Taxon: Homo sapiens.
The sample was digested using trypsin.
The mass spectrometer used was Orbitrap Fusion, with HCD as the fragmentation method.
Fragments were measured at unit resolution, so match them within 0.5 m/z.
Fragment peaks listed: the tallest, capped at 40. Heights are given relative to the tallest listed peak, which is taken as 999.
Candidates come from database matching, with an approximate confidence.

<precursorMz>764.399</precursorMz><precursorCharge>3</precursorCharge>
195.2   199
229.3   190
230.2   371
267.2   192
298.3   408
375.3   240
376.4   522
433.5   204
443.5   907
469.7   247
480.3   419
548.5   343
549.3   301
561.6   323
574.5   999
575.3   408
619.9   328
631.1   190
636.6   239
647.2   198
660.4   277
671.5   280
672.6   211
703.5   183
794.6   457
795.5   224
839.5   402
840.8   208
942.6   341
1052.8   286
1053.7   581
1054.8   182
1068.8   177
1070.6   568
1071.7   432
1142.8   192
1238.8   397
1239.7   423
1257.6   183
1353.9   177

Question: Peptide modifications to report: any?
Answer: Yes, record a TMT 6/10/11-plex tag on the N-terminus.

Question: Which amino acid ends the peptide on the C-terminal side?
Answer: R (arginine).

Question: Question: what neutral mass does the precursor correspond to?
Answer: 2290.175 Da, where the mass equals 3 times (m/z − 1.00728).

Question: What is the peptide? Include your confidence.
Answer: (+229.16)-VNMPPAVDPAEFFVLMER
Estimated confidence: confident, 99%

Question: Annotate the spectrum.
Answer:
443.5	b2
548.5	y4
574.5	b3
575.3	b3 M+1
619.9	y10^2
671.5	b4
794.6	y6
795.5	y6 M+1
839.5	b6
1053.7	b8
1054.8	b8 M+1
1070.6	y8
1071.7	y8 M+1
1238.8	y10
1353.9	y11

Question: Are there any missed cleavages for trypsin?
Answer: The peptide contains none.